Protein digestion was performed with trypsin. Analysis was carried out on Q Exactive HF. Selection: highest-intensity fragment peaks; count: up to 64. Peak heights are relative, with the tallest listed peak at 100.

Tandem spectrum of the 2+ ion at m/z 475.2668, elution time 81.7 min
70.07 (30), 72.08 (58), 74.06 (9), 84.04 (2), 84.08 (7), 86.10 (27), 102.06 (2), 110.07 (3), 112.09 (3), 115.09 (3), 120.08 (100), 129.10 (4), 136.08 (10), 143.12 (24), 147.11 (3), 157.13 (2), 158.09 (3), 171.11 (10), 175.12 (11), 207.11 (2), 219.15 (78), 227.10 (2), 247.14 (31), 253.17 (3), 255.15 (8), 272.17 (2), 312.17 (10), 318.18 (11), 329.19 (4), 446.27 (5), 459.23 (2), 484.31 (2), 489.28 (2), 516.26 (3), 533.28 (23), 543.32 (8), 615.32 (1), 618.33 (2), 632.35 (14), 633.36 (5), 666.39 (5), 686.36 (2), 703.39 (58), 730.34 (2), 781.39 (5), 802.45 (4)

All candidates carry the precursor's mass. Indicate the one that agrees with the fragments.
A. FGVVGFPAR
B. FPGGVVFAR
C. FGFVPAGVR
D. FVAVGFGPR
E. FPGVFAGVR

D, i.e. FVAVGFGPR. Matches (b and y ions) = 2 for A, 2 for B, 2 for C, 9 for D and 2 for E.

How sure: 99%
Labelled peaks:
ion	m/z
F immonium	120.08
a2	219.15
y7	703.39
V immonium	72.08
b2	247.14
P immonium	70.07
internal VA-CO	143.12
y5	533.28
y6	632.35
y1	175.12
b3	318.18
internal VA	171.11
y3-NH3	312.17
y2-NH3	255.15
y3	329.19
y8	802.45
y5-NH3	516.26
R-NH3 immonium	112.09
y1-NH3	158.09
y2	272.17
y4-NH3	459.23
y7-NH3	686.36
y6-NH3	615.32